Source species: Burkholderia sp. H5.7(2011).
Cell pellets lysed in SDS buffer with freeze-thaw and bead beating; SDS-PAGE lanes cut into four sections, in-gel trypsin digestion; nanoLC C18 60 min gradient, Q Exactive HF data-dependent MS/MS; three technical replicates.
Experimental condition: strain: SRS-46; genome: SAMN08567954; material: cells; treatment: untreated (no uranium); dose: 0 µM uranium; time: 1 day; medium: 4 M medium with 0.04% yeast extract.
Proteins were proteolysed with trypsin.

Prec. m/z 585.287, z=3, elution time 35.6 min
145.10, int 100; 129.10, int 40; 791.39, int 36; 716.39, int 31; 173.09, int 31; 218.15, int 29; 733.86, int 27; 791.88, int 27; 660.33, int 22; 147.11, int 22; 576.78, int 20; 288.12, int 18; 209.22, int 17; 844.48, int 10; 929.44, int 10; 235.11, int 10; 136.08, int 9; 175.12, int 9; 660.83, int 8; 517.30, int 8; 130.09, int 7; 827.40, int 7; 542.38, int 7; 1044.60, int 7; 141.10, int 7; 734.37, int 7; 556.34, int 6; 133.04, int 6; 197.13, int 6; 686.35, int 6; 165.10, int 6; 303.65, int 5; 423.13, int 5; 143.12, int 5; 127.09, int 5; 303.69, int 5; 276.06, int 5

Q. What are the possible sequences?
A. TADFC[Carbamidomethyl]DSLKAQGLEAK
Confidence in the match: 99%

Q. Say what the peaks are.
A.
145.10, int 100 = a_2; 129.10, int 40 = y_1-H2O; 791.39, int 36 = y_14^2; 716.39, int 31 = y_7; 173.09, int 31 = b_2; 218.15, int 29 = y_2; 733.86, int 27 = y_13^2; 791.88, int 27 = unassigned; 660.33, int 22 = y_12^2; 147.11, int 22 = y_1; 576.78, int 20 = unassigned; 288.12, int 18 = b_3; 209.22, int 17 = unassigned; 844.48, int 10 = y_8; 929.44, int 10 = unassigned; 235.11, int 10 = unassigned; 136.08, int 9 = unassigned; 175.12, int 9 = unassigned; 660.83, int 8 = unassigned; 517.30, int 8 = y_5; 130.09, int 7 = y_1-NH3; 827.40, int 7 = unassigned; 542.38, int 7 = unassigned; 1044.60, int 7 = y_10; 141.10, int 7 = unassigned; 734.37, int 7 = unassigned; 556.34, int 6 = unassigned; 133.04, int 6 = imm C(cam); 197.13, int 6 = unassigned; 686.35, int 6 = unassigned; 165.10, int 6 = unassigned; 303.65, int 5 = unassigned; 423.13, int 5 = int. DFC[Carbamidomethyl]; 143.12, int 5 = unassigned; 127.09, int 5 = unassigned; 303.69, int 5 = unassigned; 276.06, int 5 = int. C[Carbamidomethyl]D

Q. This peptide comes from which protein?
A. Glycerol kinase (glpK, A0A106IA74, Burkholderia cepacia), residues 108 to 123.

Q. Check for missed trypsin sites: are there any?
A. Uncut after K9; total 1.

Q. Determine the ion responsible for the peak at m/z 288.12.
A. Identity of m/z 288.12: b_3 - the first 3 residues (TAD), charge 1+.